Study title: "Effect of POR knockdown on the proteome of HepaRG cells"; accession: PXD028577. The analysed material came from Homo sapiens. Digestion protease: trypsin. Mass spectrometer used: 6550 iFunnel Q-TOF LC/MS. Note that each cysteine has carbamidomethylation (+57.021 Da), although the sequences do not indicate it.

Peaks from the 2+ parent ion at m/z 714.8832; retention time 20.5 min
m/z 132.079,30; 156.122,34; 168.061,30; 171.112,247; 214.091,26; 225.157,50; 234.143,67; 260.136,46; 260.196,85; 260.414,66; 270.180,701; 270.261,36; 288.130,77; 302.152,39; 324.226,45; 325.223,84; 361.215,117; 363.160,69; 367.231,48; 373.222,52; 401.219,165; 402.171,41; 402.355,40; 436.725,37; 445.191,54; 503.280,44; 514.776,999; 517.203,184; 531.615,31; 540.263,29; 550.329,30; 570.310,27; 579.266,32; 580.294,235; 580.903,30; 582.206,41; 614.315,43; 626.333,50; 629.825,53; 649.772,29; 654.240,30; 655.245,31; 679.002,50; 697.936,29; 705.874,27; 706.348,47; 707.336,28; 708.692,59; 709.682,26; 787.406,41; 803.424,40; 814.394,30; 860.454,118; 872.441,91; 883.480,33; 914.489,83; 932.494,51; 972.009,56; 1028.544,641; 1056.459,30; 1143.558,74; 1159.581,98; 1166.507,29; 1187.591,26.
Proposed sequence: VAVMPAGSQQVSVR [fairly confident]
Theoretical neutral mass: 1427.7555 Da; Explained intensity: 61%; Bond coverage: 6 of 13; Taxon: Homo sapiens; Precursor neutral mass: 1427.752 Da; Order not fixed by the main ion series: V1-A2, P5-A6, S8-V11, S12-R14
Fragment annotation: 171.112 (b2), 270.180 (b3), 302.152 (internal-AVM), 361.215 (y3), 373.222 (a4), 401.219 (b4), 514.776 (y10^2+), 580.294 (y11^2+), 626.333 (b7), 629.825 (y12^2+), 705.874 (p-H2O^2+), 803.424 (y7), 860.454 (y8), 1028.544 (y10), 1159.581 (y11)